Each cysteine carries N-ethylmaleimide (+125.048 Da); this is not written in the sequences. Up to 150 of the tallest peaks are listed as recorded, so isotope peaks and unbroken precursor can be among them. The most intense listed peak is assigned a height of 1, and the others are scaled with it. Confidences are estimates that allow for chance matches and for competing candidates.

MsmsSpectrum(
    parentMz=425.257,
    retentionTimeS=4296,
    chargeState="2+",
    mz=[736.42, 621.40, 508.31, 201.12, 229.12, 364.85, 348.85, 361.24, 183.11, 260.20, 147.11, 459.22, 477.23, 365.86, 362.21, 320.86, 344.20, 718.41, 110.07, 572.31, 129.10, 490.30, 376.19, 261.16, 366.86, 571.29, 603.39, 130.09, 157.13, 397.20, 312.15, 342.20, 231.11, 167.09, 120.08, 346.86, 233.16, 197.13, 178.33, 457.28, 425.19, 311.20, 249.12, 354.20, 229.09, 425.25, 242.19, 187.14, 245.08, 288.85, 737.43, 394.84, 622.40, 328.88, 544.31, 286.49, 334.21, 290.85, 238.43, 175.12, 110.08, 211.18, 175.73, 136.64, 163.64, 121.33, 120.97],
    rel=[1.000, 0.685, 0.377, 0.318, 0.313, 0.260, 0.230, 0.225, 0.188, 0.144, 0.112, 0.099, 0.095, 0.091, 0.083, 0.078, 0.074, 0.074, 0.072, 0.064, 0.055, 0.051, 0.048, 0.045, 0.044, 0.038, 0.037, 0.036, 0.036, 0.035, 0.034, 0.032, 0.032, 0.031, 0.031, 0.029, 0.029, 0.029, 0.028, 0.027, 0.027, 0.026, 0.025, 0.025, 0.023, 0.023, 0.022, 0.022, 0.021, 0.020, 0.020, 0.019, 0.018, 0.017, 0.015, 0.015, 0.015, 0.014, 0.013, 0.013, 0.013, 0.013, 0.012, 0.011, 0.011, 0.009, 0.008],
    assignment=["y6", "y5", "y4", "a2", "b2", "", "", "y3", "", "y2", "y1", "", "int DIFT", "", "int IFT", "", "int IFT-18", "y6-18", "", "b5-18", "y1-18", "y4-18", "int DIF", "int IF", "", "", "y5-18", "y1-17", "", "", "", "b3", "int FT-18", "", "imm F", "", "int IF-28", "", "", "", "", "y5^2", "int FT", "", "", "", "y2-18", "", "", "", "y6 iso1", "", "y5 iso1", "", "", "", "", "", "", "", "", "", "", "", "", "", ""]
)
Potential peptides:
1. LDIFTLK [0.99]
Modified residues: none
Molecular formula: C41H68N8O11
Explained intensity: 70%
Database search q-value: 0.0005
Source protein: N-alpha-acetyltransferase 40 (FGENESH: predicted gene_9.259, A0A0K3CK39)
Protein positions: 49-55
Precursor neutral mass: 848.499 Da

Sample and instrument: Species listed for the study: Yarrowia lipolytica and Rhodotorula toruloides. The sample: strain: IFO0880; material: cells; method: label-free data-dependent acquisition, Orbitrap Fusion Lumos. Digestion enzyme: trypsin. The fragmentation method was HCD.